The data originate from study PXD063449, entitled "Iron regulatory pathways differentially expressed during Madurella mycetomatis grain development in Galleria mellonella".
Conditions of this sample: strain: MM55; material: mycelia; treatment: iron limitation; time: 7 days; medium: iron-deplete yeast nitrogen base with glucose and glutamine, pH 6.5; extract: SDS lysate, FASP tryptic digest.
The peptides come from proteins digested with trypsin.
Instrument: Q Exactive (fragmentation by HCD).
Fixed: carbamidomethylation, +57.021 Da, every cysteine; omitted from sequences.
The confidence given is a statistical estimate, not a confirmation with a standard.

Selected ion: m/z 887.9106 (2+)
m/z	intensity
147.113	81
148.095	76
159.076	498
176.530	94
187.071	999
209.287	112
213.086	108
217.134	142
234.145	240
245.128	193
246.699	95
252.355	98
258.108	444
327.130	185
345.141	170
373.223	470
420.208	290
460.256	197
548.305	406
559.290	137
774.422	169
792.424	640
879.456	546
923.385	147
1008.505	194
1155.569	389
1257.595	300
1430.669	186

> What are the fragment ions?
[(147.113, "y1"), (159.076, "a2"), (187.071, "b2"), (217.134, "internal PF-CO"), (234.145, "y2"), (245.128, "internal PF"), (258.108, "b3"), (327.130, "b4-H2O"), (345.141, "b4"), (373.223, "internal PFK"), (420.208, "y4"), (460.256, "internal SPFK"), (548.305, "y5"), (559.290, "internal PFKGE"), (774.422, "y7-H2O"), (792.424, "y7"), (879.456, "y8"), (1008.505, "y9"), (1155.569, "y10"), (1430.669, "y13")]

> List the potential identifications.
DAASSSTFESPFKGESK (very strong)